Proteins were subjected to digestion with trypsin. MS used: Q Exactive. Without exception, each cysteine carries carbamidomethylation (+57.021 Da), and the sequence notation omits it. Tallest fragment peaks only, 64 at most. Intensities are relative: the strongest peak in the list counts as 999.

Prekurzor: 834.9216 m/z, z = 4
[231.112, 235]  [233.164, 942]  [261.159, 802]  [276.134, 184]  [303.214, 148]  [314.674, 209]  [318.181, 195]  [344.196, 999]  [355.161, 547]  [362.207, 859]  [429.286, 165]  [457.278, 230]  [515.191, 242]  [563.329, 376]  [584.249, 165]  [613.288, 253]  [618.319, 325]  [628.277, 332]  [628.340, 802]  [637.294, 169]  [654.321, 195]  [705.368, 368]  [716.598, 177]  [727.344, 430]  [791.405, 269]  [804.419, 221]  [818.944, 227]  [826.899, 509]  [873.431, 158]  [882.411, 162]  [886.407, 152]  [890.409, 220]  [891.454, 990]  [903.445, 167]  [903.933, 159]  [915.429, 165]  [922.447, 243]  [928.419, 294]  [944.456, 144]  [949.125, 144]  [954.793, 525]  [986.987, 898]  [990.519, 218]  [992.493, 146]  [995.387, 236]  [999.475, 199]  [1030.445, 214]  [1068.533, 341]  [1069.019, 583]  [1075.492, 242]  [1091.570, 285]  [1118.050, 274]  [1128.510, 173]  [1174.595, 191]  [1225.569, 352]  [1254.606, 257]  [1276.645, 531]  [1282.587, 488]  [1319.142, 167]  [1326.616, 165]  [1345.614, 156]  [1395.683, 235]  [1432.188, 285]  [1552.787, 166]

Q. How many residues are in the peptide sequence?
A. 29 residues in total.

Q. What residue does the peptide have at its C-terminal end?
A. It is lysine (K).

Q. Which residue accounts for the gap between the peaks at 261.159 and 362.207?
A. They sit 101.048 apart, and that matches threonine (T) (residue mass 101.048).

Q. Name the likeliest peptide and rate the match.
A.
- IFTLPEQCLVYPAHDYLGQTVSSVGEERK: confident, 99%

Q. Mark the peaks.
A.
  233.164 a2
  261.159 b2
  303.214 y2
  344.196 b3-H2O
  355.161 int(PEQ)
  362.207 b3
  457.278 b4-H2O
  515.191 int(PEQC)
  584.249 int(PAHDY)
  618.319 y5
  628.277 int(PEQCL)
  727.344 int(PEQCLV)
  804.419 y7
  891.454 y8
  922.447 y24+++
  954.793 y25+++
  986.987 y18++
  990.519 y9
  992.493 y26+++
  1091.570 y10
  1118.050 y20++
  1174.595 y21++
  1254.606 y22++
  1276.645 y12
  1552.787 y14

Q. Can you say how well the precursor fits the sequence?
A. The error is +2.3 ppm, given a calculated m/z of 834.9197.

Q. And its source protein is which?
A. Persulfide dioxygenase ETHE1, mitochondrial (ETHE1, A0A671Y3J4), residues 225 to 253.

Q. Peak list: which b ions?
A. b2 and b3.